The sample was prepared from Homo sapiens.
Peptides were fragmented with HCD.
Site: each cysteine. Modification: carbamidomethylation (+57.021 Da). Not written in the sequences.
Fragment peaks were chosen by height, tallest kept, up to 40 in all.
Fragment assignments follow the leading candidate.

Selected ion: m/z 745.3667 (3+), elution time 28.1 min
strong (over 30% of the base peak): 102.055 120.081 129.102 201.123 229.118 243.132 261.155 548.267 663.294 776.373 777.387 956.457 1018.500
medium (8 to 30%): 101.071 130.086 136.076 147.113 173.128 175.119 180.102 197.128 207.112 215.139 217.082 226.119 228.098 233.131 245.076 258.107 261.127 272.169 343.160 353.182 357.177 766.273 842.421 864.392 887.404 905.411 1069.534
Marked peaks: 147.113 y(1) | 261.155 y(2) | 548.267 y(5) | 663.294 y(6) | 776.373 y(7) | 905.411 y(8) | 1018.500 y(9) | 229.118 b(2) | 357.177 b(3) | 842.421 b(7) | 956.457 b(8) | 1069.534 b(9) | 129.102 y(1)-H2O | 130.086 y(1)-NH3 | 887.404 y(8)-H2O | 777.387 b(13)-H2O++ | 201.123 a(2) | 215.139 internal LE-CO | 233.131 internal LM[+15.9949]-CO | 243.132 internal LE | 258.107 internal EQ | 261.127 internal LM[+15.9949] | 343.160 internal LDN | 101.071 imm. Q | 102.055 imm. E
ID: VEQEKLDNLM[+15.9949]LELDGTENK (prob. 0.99)
Mods: oxidation on M10
Elemental formula: C93H156N24O37S
Calculated monoisotopic mass: 2233.0784 Da
Share of listed intensity explained: 76%
Bonds covered: 12 of 18
Protein's organism: Homo sapiens
Precursor neutral mass: 2233.078 Da